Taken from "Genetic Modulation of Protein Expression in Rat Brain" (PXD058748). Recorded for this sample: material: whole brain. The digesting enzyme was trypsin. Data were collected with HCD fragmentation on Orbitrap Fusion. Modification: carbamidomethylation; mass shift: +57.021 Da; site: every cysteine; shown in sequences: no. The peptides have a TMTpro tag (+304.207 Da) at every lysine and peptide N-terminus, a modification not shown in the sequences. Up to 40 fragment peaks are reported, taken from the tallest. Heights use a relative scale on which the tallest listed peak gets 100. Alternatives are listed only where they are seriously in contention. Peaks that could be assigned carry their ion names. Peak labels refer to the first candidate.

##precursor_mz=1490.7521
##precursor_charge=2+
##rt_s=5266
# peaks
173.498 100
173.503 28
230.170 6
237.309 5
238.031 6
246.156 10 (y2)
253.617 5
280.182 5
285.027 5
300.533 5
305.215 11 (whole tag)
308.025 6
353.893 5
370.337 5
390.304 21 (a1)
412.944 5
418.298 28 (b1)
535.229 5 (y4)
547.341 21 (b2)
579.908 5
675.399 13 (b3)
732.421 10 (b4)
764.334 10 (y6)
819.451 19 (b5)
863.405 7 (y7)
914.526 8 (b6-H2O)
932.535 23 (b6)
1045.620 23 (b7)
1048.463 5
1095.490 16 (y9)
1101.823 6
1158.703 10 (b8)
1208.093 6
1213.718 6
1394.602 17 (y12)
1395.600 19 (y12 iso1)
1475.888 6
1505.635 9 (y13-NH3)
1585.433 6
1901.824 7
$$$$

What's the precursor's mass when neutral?
M = (m/z − 1.00728) × 2 = 2979.490 Da.

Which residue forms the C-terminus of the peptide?
R, that is, arginine.

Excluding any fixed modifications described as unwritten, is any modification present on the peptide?
The answer is no.

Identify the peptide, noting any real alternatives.
IEQGSLILSNVQPSDTMVTQCEAR
How sure: near certain

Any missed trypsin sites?
Missed sites: 0.

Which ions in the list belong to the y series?
y2, y4, y6, y7, y9 and y12.

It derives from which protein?
Neural cell adhesion molecule L1 (L1cam, Q05695), residues 383 to 406 (not unique: other genes encoding it, 1).